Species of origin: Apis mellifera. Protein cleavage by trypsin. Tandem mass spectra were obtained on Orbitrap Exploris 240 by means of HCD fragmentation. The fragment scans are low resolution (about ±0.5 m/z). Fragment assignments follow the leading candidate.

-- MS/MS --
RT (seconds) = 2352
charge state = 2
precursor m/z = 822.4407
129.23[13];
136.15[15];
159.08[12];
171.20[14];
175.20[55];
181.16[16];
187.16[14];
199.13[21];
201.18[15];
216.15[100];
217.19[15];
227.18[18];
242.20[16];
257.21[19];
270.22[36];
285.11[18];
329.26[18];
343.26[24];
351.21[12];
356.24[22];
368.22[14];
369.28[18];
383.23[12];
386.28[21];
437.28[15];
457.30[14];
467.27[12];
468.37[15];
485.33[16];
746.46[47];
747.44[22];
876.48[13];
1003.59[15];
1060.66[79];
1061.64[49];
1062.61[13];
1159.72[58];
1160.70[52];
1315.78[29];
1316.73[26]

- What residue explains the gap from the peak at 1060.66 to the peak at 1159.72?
  That is a gap of 99.06, so it matches valine (V) (residue mass 99.07).

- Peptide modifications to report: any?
  No modifications to list.

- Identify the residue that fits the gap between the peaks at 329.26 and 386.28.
  The gap amounts to 57.02; the matching residue is glycine (G) at residue mass 57.02.

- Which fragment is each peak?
  175.20	y1 +R
437.28	y3 +FD
746.46	y6 +PVL
1003.59	y8 +QE
1060.66	y9 +G
1159.72	y10 +V
1315.78	y12 +GV
216.15	b2 +SQ
329.26	b3 +L
386.28	b4 +G
485.33	b5 +V
199.13	b2-17
368.22	b4-18
369.28	b4-17
467.27	b5-18
468.37	b5-17
457.30	a5
747.44	y6 isotope
1061.64	y9 isotope
1160.70	y10 isotope
1316.73	y12 isotope

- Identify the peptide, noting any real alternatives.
  SQLGVVGQEPVLFDR, 99%

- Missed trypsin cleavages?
  None were missed.

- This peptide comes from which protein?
  ABC-type xenobiotic transporter (551167, A0A7M7GX13), residues 1175 to 1189.